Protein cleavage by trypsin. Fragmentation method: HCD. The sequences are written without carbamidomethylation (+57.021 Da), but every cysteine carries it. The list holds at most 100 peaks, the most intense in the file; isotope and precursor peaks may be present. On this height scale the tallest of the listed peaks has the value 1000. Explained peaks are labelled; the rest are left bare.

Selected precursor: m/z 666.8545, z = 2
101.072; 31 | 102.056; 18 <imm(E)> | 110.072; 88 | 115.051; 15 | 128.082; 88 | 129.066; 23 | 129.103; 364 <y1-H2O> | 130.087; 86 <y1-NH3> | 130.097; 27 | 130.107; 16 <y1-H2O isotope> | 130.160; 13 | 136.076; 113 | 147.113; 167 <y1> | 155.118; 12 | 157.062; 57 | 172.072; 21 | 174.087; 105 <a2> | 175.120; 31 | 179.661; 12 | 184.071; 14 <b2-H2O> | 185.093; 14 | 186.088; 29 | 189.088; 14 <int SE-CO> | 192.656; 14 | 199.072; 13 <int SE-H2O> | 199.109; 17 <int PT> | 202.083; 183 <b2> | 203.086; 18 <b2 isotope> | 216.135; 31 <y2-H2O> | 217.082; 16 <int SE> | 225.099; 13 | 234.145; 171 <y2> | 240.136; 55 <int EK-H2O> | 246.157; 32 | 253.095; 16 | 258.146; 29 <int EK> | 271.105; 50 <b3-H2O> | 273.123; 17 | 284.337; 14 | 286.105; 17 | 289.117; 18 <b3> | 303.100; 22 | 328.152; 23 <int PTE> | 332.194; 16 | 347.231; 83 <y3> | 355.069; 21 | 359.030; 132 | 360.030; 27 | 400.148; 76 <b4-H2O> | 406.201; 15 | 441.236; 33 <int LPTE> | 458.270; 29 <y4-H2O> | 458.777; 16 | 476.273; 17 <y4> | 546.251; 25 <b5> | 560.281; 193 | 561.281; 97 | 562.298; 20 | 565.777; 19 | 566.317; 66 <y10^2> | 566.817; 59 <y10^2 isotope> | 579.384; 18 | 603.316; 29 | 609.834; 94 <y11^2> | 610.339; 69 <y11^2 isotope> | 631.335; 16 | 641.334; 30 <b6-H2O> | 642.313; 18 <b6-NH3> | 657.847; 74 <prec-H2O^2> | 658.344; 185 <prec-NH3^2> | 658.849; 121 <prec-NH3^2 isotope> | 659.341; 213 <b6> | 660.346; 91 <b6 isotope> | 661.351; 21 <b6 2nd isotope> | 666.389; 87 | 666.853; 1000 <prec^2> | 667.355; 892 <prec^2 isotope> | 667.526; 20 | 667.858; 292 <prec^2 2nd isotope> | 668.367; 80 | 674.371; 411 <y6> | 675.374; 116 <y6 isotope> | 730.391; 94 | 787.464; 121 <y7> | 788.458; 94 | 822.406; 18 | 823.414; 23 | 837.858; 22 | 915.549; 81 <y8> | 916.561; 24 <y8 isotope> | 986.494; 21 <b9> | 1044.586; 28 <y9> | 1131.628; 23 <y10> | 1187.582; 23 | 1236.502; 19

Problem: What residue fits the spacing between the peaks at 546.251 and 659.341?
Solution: The observed gap, 113.090, agrees with the residue mass of leucine or isoleucine (L/I), 113.084.

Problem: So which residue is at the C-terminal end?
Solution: Residue: lysine (K).

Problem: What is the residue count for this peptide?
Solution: 12 amino acid residues.

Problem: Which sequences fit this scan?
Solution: NSSEKLPTELSK, probability 99%

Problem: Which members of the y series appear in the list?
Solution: y1, y2, y3, y4, y6, y7, y8, y9, y10 and y11.